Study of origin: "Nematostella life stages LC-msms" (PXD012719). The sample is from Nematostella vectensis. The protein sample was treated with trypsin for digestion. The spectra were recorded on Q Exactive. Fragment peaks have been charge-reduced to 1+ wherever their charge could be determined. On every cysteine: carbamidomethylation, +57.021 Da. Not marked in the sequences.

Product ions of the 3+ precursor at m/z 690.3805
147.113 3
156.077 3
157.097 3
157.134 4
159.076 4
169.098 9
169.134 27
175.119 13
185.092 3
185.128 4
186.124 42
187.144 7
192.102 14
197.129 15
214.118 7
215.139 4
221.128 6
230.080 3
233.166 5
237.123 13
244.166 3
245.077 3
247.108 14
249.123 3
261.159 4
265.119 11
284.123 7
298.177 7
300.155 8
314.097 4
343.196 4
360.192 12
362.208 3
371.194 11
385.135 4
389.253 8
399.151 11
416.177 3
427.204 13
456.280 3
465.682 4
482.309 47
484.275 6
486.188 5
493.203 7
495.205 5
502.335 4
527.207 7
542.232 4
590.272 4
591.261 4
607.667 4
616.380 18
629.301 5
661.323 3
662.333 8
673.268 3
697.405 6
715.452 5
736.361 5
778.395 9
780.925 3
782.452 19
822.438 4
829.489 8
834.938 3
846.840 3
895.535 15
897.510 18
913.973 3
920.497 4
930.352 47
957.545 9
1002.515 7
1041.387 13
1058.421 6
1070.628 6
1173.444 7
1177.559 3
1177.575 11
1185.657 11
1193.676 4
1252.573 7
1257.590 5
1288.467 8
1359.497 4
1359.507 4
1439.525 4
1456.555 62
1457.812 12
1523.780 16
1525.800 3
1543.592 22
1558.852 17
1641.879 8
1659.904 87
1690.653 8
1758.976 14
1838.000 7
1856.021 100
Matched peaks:
y1 175.119
y3 389.253
y4 502.335
y5 616.380
y6 715.452
y7 829.489
y8 957.545
y9 1070.628
y10 1185.657
y13 1457.812
y14 1558.852
y15 1659.904
y16 1758.976
y17 1856.021
b2 214.118
y15-H2O 1641.879
y17-H2O 1838.000
a2 186.124
int(PVT) 298.177
Best candidate: NVPVTTGSKDLQNVNITLR, 99%
Mods: none; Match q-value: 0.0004; Protein match: Prohibitin (NEMVEDRAFT_v1g177481, A7RG85); Measured neutral mass: 2068.120 Da